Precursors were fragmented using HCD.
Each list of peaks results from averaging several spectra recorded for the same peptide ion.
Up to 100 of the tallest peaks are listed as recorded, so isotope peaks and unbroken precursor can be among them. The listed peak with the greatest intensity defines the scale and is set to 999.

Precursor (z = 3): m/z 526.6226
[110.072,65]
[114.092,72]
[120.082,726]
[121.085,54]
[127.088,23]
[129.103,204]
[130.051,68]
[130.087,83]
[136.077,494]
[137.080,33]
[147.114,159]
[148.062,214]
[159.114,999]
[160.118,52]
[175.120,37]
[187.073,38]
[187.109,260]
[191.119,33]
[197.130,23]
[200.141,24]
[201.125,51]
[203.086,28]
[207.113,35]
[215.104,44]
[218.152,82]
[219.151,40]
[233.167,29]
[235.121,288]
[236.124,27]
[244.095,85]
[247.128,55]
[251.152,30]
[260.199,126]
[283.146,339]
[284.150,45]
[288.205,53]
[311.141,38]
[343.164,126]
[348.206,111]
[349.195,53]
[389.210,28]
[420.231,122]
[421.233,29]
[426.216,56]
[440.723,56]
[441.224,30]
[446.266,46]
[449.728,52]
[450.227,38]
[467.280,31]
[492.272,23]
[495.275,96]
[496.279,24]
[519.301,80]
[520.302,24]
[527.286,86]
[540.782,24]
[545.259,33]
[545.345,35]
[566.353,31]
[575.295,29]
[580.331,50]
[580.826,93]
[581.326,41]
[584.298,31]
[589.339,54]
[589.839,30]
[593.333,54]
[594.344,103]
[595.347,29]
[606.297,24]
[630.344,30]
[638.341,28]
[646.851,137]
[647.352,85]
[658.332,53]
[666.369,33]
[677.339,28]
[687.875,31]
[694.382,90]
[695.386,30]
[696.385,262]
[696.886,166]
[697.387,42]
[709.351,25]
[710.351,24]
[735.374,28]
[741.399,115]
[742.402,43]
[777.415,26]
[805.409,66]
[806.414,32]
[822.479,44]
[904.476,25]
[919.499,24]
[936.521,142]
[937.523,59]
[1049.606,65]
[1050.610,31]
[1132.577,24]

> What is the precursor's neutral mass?
1576.846 Da, found by subtracting 1.00728 from the m/z and multiplying the difference by 3.

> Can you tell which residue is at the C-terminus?
It is lysine (K).

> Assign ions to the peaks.
ion	m/z
y1 +K	147.11
y2 +L	260.20
y4 +GE	446.27
y5 +F	593.33
y6 +T	694.38
y7 +K	822.48
y8 +N	936.52
y9 +I	1049.61
y10²⁺ +Q	589.34
y11²⁺ +D	646.85
y12²⁺ +V	696.39
b2 +SV	187.11
y1-H2O	129.10
y1-NH3	130.09
y8-NH3	919.50
y10-H2O²⁺	580.33
y10-NH3²⁺	580.83
y11-NH3²⁺	638.34
y12-NH3²⁺	687.88
a2	159.11
int. GE	187.07
int. VD	215.10
int. DQ	244.10
int. VDQ	343.16
imm(F)	120.08
imm(F)+i	121.09
a2+i	160.12
y10-NH3²⁺+i	581.33
y10²⁺+i	589.84
y11²⁺+i	647.35
y6+i	695.39
y12²⁺+i	696.89
y12²⁺+2i	697.39
y8+i	937.52
y9+i	1050.61

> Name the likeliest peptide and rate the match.
#1 SVVDQINKTFGELK - 99%

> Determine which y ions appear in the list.
y1, y2, y4, y5, y6, y7, y8, y9, y10, y11 and y12.